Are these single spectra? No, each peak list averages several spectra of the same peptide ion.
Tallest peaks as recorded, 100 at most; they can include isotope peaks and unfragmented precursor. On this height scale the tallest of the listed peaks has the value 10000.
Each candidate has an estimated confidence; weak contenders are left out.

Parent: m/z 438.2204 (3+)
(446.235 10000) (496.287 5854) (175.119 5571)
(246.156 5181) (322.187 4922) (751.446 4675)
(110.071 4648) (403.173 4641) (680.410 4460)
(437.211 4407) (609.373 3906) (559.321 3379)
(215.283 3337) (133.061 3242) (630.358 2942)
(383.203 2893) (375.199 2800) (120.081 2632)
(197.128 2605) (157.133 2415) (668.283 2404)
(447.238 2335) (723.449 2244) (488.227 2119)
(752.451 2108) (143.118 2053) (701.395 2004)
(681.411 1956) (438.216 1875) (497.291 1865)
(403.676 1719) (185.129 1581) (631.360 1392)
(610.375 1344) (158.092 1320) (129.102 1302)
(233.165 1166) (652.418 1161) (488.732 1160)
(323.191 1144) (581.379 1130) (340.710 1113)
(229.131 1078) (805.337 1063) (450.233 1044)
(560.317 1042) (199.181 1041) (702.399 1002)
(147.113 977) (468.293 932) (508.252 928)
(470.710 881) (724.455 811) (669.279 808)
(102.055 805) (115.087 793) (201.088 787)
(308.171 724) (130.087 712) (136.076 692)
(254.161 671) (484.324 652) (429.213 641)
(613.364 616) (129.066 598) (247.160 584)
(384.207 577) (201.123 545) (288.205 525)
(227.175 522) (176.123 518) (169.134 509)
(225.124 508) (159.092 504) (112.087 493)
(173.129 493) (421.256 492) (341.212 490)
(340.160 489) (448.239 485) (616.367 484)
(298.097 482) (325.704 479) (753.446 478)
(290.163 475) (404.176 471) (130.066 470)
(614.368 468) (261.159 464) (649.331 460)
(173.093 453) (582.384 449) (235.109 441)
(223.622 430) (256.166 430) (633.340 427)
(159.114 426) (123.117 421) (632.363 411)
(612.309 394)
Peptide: E[-18.0106]ILGIHC[+57.0215]FGER
Chance of being right: 0.99
Molecular formula: C58H89N17O16S | Monoisotopic mass: 1311.6394 Da | Bonds covered: 6 of 10 | Source protein: Soluble pyridine nucleotide transhydrogenase (sthA, P27306)
Ion assignments: 102.055 = imm. E, 110.071 = imm. H, 112.087 = imm. R-NH3, 120.081 = imm. F, 158.092 = y1-NH3, 175.119 = y1, 176.123 = y1 isotope, 197.128 = a2, 225.124 = b2, 308.171 = int. GIH, 403.173 = y6++, 403.676 = y6++ isotope, 404.176 = y6++ 2nd isotope, 421.256 = int. LGIH, 438.216 = parent+++, 488.227 = y8++, 488.732 = y8++ isotope, 508.252 = y4, 668.283 = y5, 669.279 = y5 isotope, 805.337 = y6

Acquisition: Sample origin: Escherichia coli. Precursors were fragmented using HCD.